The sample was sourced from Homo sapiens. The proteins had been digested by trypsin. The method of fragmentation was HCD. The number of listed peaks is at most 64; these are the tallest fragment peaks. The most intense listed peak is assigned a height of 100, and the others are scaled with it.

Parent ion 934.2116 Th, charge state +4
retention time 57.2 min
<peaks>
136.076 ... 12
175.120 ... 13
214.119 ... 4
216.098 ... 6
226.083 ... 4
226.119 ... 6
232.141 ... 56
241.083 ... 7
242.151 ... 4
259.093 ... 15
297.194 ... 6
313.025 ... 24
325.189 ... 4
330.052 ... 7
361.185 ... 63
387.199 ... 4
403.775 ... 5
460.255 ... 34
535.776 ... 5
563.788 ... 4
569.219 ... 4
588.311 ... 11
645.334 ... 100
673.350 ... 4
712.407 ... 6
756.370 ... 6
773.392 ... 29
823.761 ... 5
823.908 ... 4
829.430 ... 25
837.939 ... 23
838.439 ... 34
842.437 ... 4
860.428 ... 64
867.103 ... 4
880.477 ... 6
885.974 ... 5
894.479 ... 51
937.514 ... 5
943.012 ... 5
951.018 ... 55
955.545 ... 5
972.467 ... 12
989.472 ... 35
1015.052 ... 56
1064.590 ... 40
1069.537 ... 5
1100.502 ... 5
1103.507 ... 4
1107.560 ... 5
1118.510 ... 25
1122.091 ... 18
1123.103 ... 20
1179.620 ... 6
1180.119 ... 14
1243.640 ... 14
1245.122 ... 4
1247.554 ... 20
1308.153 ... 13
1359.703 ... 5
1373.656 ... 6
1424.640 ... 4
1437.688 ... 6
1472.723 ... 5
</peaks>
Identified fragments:
175.120 y1 +R
232.141 y2 +G
361.185 y3 +E
460.255 y4 +V
588.311 y5 +Q
645.334 y6 +G
773.392 y7 +Q
387.199 y7^2
860.428 y8 +S
989.472 y9 +E
1118.510 y10 +E
1247.554 y11 +E
955.545 b8
837.939 b14^2
894.479 b15^2 +L
951.018 b16^2 +L
1015.052 b17^2 +Q
1064.590 b18^2 +V
1122.091 b19^2 +D
1243.640 b21^2 +NE
829.430 b21^3
1308.153 b22^2 +E
756.370 y7-NH3
1100.502 y10-H2O
1437.688 y25-NH3^2
885.974 b15-NH3^2
216.098 int. SQ
241.083 int. EE-H2O
242.151 int. QL
259.093 int. EE
325.189 int. PLN
838.439 b14^2 isotope
Interpretation: KPLNFQNLPEHLDQLLQVDNEEEESQGQVEGR isolated at M+1 (strong, 90%)
Monoisotopic mass: 3731.8027 Da
Explained intensity: 80%
Bond coverage: 18 of 31
Source protein: E3 ubiquitin-protein ligase RNF123 (RNF123, Q5XPI4)
Position in protein: 57-88
Precursor neutral mass: 3732.817 Da (M+1 peak)
Residues whose order the peaks leave open: K1-L8, P9-Q14, N20-E21